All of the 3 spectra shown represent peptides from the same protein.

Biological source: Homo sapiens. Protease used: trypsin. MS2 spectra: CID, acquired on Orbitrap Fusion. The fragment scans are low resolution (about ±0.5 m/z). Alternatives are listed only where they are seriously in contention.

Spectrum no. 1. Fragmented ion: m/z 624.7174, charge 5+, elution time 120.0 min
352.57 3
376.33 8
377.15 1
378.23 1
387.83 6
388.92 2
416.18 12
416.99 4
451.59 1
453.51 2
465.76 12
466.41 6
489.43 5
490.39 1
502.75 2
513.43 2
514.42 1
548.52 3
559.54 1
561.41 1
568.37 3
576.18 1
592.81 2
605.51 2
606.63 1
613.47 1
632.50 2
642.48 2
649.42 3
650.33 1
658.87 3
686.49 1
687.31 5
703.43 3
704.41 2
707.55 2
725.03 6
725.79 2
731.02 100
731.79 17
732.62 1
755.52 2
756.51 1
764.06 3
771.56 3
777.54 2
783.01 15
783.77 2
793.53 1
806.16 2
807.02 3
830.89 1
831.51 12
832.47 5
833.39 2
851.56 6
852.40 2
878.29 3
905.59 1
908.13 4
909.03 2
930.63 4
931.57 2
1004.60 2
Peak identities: 376.33 (y1 +K(+229.16)); 489.43 (y2 +L); 649.42 (y3 +C(+57.02)); 731.02 (y17+++); 783.01 (y19+++ +GV); 703.43 (b5); 831.51 (b7 +AG); 416.18 (b7++); 930.63 (b8 +V); 465.76 (b8++); 377.15 (y1 isotope); 490.39 (y2 isotope); 650.33 (y3 isotope); 704.41 (b5 isotope); 832.47 (b7 isotope); 931.57 (b8 isotope)
Possible sequences: {"(+229.16)-SIMAAAGVPVVEGYHGEDQSDQC(+57.02)LK(+229.16)": "99%"}

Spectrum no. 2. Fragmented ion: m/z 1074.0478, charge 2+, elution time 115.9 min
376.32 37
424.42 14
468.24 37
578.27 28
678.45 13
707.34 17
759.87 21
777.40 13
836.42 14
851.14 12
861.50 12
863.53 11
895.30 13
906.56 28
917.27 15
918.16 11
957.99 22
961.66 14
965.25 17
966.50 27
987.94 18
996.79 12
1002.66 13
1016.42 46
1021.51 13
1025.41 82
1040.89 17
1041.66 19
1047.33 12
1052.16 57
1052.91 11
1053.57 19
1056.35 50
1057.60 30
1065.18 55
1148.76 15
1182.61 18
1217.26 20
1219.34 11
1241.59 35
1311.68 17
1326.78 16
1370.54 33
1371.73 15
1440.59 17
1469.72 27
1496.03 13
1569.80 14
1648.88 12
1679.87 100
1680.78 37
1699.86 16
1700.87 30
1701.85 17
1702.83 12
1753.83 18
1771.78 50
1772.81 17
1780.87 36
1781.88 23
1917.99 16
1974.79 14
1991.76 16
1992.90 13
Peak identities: 376.32 (y1 +K(+229.16)); 578.27 (y3 +SD); 707.34 (y4 +E); 836.42 (y5 +E); 1241.59 (y8 +FEE); 1370.54 (y9 +E); 1469.72 (y10 +V); 1679.87 (y12 +PL); 1780.87 (y13 +T); 468.24 (b2 +(+229.16)-HT); 678.45 (b4 +PL); 777.40 (b5 +V); 906.56 (b6 +E); 1053.57 (b7 +F); 1182.61 (b8 +E); 1311.68 (b9 +E); 1440.59 (b10 +E); 1569.80 (b11 +E); 1771.78 (b13 +SD); 1753.83 (b13-H2O); 1065.18 (prec-H2O++); 1371.73 (y9 isotope); 1680.78 (y12 isotope); 1772.81 (b13 isotope); 1781.88 (y13 isotope)
Possible sequences: {"(+229.16)-HTPLVEFEEEESDK(+229.16)": "99%"}

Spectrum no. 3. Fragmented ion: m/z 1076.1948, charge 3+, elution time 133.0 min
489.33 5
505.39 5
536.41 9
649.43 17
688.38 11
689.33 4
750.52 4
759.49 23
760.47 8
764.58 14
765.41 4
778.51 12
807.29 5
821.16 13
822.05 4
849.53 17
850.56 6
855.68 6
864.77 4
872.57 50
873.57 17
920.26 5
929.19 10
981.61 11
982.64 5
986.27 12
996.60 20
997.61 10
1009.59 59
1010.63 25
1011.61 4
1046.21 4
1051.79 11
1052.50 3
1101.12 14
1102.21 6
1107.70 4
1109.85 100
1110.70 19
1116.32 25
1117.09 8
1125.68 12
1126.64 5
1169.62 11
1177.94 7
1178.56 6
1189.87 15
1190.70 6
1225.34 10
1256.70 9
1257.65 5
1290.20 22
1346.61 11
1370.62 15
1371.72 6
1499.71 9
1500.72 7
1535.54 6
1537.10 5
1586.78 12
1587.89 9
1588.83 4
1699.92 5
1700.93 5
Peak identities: 536.41 (y2 +C(+57.02)K(+229.16)); 649.43 (y3 +L); 778.51 (y4 +E); 849.53 (y5 +A); 996.60 (y6 +F); 1125.68 (y7 +E); 1256.70 (y8 +M); 1370.62 (y9 +N); 1499.71 (y10 +E); 750.52 (y10++); 1586.78 (y11 +S); 1699.92 (y12 +L); 1109.85 (y17++); 489.33 (b3 +(+229.16)-TSA); 688.38 (b5 +AQ); 759.49 (b6 +A); 872.57 (b7 +I); 1009.59 (b8 +H); 505.39 (b8++); 764.58 (b13++); 821.16 (b14++ +L); 864.77 (b15++ +S); 929.19 (b16++ +E); 986.27 (b17++ +N); 1051.79 (b18++ +M); 1116.32 (b19++ +E); 1189.87 (b20++ +F); 1225.34 (b21++ +A); 1346.61 (b23++ +EL); 981.61 (a8); 689.33 (b5 isotope); 873.57 (b7 isotope); 997.61 (y6 isotope); 1010.63 (b8 isotope); 1126.64 (y7 isotope); 1257.65 (y8 isotope); 1371.72 (y9 isotope); 1500.72 (y10 isotope); 1587.89 (y11 isotope); 1700.93 (y12 isotope)
Possible sequences: {"(+229.16)-TSAAQAIHPGC(+57.02)GFLSENMEFAELC(+57.02)K(+229.16)": "99%"}

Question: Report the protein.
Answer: Methylcrotonoyl-CoA carboxylase subunit alpha, mitochondrial (MCCC1, Q96RQ3).

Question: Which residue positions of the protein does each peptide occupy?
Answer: TSAAQAIHPGCGFLSENMEFAELCK (119-143), SIMAAAGVPVVEGYHGEDQSDQCLK (168-192), HTPLVEFEEEESDK (708-721).

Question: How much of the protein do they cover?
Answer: Residues covered: 64; residues in the protein: 725; coverage: 9%.